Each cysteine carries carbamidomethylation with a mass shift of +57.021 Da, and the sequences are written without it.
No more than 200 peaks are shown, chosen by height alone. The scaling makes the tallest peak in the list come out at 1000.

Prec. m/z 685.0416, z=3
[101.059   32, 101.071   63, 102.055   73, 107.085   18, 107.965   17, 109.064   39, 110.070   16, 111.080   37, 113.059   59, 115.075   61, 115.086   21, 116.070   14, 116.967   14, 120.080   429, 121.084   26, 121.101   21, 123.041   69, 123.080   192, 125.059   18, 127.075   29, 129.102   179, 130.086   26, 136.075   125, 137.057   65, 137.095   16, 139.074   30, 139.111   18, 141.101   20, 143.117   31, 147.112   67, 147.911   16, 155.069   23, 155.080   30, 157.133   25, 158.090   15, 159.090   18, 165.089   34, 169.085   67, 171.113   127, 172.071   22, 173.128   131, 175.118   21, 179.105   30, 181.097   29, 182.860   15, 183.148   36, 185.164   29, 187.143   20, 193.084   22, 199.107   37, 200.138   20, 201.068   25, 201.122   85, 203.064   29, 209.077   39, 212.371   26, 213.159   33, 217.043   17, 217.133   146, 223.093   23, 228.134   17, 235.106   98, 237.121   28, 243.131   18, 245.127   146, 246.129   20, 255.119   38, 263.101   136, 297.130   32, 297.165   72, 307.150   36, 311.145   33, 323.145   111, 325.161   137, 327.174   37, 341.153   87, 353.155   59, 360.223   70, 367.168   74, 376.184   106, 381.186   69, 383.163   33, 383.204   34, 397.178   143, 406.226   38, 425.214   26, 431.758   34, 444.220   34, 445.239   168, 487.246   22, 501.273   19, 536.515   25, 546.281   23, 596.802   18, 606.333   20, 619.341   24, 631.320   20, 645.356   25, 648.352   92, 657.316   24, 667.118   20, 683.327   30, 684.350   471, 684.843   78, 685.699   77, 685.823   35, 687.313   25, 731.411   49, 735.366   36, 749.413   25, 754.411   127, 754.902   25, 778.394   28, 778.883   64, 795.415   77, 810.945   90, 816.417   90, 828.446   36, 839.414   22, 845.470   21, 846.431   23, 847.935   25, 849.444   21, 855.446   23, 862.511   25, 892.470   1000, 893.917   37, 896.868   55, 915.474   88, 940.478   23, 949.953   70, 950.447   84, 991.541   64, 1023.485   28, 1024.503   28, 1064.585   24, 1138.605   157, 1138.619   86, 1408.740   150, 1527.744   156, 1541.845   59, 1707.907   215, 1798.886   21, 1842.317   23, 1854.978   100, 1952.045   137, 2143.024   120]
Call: TPFSLVGNVFELNFKNVK [almost certain, 99%]
Elemental formula: C97H149N23O26
Precursor error: -0.7 ppm
Backbone bonds with an ion: 13 of 17
Protein: Dolichyl-diphosphooligosaccharide--protein glycosyltransferase subunit 2 (Rpn2, Q9DBG6)
Protein's organism: Mus musculus
Neutral mass: 2052.103 Da
Assignments:
m/z 102.055: E immonium
m/z 120.080: F immonium
m/z 121.084: F immonium isotope
m/z 129.102: y1-H2O
m/z 130.086: y1-NH3
m/z 147.112: y1
m/z 171.113: a2
m/z 181.097: b2-H2O
m/z 199.107: b2
m/z 360.223: y3
m/z 376.184: internal VFE
m/z 431.758: y7²⁺
m/z 445.239: internal PFSL
m/z 546.281: b5
m/z 619.341: y10²⁺
m/z 645.356: b6
m/z 749.413: y6
m/z 754.411: y13²⁺
m/z 810.945: y14²⁺
m/z 816.417: b8
m/z 845.470: y7-NH3
m/z 862.511: y7
m/z 915.474: b9
m/z 991.541: y8
m/z 1138.619: y9
m/z 1408.740: y12
m/z 1707.907: y15
m/z 1854.978: y16
m/z 1952.045: y17

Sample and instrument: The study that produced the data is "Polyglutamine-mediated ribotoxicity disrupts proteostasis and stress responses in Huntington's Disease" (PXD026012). Species listed for the study: Homo sapiens and Mus musculus. Sample conditions: method: HCD, Orbitrap MS/MS peak list (MaxQuant). The proteins had been digested by trypsin. Fragments with a clear isotope pattern were recalculated as singly charged ions.